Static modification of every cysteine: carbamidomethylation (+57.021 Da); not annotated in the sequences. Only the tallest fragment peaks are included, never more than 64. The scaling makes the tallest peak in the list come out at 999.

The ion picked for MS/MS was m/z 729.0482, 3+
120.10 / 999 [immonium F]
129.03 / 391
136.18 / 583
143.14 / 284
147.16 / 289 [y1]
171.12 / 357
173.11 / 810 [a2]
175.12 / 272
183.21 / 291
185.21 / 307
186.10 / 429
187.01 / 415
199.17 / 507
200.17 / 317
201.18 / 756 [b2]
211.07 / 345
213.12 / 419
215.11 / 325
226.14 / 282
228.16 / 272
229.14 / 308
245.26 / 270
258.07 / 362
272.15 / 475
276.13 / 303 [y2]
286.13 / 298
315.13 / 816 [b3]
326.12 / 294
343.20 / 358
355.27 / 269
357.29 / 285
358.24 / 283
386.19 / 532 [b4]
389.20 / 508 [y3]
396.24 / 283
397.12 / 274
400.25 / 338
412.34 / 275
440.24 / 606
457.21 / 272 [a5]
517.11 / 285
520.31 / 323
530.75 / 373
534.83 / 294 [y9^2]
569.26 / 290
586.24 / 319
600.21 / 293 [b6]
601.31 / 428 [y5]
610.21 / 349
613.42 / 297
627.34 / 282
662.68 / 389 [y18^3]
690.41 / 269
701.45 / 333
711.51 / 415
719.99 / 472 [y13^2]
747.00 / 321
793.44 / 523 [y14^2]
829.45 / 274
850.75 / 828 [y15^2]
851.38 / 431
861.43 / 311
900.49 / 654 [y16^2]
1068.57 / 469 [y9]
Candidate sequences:
#1 AENAVDFSGLIHQAMVILEK | 99%
Elemental formula: C97H157N25O30S
Monoisotopic mass: 2184.1249 Da
Precursor mass error: -1.0 ppm
Matched intensity: 38%
Bond coverage: 11 of 19

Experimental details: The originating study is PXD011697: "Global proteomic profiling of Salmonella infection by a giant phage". The sample was prepared from Salmonella phage SPN3US. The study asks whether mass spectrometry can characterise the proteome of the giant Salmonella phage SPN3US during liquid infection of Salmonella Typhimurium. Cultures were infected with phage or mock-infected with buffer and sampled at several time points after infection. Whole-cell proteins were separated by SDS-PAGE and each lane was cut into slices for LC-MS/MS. Conditions of this sample: material: cells; medium: M9CA medium with glucose. Digestion protease: trypsin. Instrument | Orbitrap Fusion Lumos. The fragment scans are low resolution (about ±0.5 m/z).